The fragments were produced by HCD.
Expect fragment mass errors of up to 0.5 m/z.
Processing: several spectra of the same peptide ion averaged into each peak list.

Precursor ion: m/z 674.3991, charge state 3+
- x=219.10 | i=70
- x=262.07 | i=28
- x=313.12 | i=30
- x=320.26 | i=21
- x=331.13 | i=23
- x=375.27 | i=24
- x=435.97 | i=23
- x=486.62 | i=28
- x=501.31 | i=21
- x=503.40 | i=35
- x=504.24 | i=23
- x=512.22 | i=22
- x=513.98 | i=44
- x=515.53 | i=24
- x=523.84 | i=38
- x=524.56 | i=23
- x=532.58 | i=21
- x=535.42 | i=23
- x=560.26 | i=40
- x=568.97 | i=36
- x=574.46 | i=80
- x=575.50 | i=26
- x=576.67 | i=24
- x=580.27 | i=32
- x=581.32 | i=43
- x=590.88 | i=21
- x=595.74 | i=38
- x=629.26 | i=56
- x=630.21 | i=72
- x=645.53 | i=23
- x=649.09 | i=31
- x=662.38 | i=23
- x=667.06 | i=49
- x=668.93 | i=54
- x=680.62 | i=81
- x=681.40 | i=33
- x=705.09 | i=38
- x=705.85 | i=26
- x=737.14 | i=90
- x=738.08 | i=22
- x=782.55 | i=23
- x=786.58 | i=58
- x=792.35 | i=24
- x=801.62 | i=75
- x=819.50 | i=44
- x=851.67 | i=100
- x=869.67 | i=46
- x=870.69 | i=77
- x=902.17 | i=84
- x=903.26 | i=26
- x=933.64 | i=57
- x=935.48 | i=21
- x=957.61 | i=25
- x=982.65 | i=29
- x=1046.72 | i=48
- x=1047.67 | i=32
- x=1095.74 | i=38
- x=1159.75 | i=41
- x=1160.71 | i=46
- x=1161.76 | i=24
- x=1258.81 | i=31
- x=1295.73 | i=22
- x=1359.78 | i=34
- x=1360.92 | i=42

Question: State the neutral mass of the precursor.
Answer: 2020.175 Da. Working: subtract the proton mass 1.00728 from the m/z, then multiply by 3.

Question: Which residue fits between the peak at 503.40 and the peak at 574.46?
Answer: The gap is 71.06, which matches alanine (A), residue mass 71.04.

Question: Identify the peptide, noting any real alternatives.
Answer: {"AFTTQLTVLLM[Oxidation]LVAKLSR": 0.99}

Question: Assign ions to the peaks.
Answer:
- b2, 219.10
- y2, 262.07
- b3, 320.26
- y3, 375.27
- y4, 503.40
- y9^2, 523.84
- y5, 574.46
- y5 13C, 575.50
- y10^2, 580.27
- y11^2, 630.21
- b6, 662.38
- y12^2, 680.62
- y13^2, 737.14
- y7, 786.58
- y15^2, 851.67
- y16^2, 902.17
- y8, 933.64
- b9-H2O, 957.61
- y9, 1046.72
- y9 13C, 1047.67
- y10, 1159.75
- y11, 1258.81
- y12, 1359.78

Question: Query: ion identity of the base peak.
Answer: Ion y15^2 is the peak at m/z 851.67: the last 15 residues (TQLTVLLMLVAKLSR), charge 2+.

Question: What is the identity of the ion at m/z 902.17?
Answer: The ion y16^2 gives the peak at m/z 902.17; it corresponds to the last 16 residues (TTQLTVLLMLVAKLSR), charge 2+.